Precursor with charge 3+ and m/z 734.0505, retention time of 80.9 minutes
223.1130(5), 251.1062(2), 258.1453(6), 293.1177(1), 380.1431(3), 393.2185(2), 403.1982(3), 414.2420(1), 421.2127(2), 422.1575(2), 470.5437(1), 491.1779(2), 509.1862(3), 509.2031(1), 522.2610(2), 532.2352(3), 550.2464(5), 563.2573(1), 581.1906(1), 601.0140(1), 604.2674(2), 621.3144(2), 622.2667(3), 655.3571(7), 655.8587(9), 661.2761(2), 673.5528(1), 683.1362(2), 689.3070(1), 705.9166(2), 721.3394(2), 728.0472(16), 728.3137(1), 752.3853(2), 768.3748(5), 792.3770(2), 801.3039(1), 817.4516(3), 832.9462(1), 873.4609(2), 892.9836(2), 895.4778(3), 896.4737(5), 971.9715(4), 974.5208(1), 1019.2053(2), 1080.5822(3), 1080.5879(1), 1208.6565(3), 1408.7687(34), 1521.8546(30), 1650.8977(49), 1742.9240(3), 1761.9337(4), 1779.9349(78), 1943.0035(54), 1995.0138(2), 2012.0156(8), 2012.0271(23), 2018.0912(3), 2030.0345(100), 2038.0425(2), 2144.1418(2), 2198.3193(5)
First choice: GLSYEEIVTQALKFFNQGR (confidence 99%)
Formula: C100H154N26O30
Monoisotopic mass: 2199.1324 Da
Explained intensity: 84%
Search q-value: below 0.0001
Protein's organism: Bos taurus
Observed mass: 2199.130 Da
Residues whose order the peaks leave open: G1-L2, A11-L12, F15-R19
Annotated peaks: 2030.0345 (y17), 1779.9349 (y15), 1943.0035 (y16), 1650.8977 (y14), 1408.7687 (y12), 1521.8546 (y13), 2012.0271 (y17-18), 728.0472 (parent-18^3+), 655.8587 (y11^2+ isotope), 655.3571 (y11^2+), 258.1453 (b3), 768.3748 (y6), 550.2464 (b5), 896.4737 (y7), 1761.9337 (y15-18), 532.2352 (b5-18), 1208.6565 (y10), 380.1431 (internal-SYE), 509.1862 (internal-SYEE), 403.1982 (b4-18), 621.3144 (y5), 792.3770 (b7), 422.1575 (internal-YEE), 421.2127 (b4), 661.2761 (b6-18), 1080.5879 (y9)

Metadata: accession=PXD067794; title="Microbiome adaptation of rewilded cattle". Species sampled: Bos taurus. The study examines the gut microbiome of a herd of rewilded cattle foraging on forest plants, grasses and seaweeds, using metagenomics, metaproteomics and plant DNA sequencing. Faecal samples from one collection period were analysed by metaproteomics to see which forages are digested and how microbial functions look. The sample: material: feces; setting: rewilded free-ranging herd, forest and coastal foraging; extract: microbial cell protein, in-gel tryptic digest. The enzyme used for digestion was trypsin. Note that the instrument was timsTOF Pro.